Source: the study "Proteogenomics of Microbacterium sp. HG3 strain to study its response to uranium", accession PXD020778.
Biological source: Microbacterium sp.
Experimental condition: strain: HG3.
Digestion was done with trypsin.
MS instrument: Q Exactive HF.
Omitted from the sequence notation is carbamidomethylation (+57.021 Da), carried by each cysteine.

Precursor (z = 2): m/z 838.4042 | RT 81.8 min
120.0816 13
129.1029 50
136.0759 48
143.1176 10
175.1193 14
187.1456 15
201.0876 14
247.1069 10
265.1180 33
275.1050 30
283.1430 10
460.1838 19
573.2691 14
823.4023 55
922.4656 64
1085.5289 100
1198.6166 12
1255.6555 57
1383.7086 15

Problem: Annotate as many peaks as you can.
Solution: 175.1193 is y1; 823.4023 is y7; 922.4656 is y8; 1085.5289 is y9; 1198.6166 is y10; 1255.6555 is y11; 1383.7086 is y13; 275.1050 is b2-H2O; 460.1838 is b5-H2O; 573.2691 is b6-H2O; 265.1180 is a2; 136.0759 is Y immonium

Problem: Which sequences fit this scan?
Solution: {"EYGAGLYVSEMITSR": "99%"}

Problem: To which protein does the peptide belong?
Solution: tRNA-dihydrouridine synthase (dusB, A0AAD4A0G5, Microbacterium maritypicum), residues 41 to 55; it is shared, with other genes numbering 1.

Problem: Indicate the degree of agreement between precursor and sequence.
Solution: Calc. m/z 838.4034, error +0.9 ppm.

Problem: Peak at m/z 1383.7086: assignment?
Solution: m/z 1383.7086: y13, the last 13 residues (GAGLYVSEMITSR), charge 1+.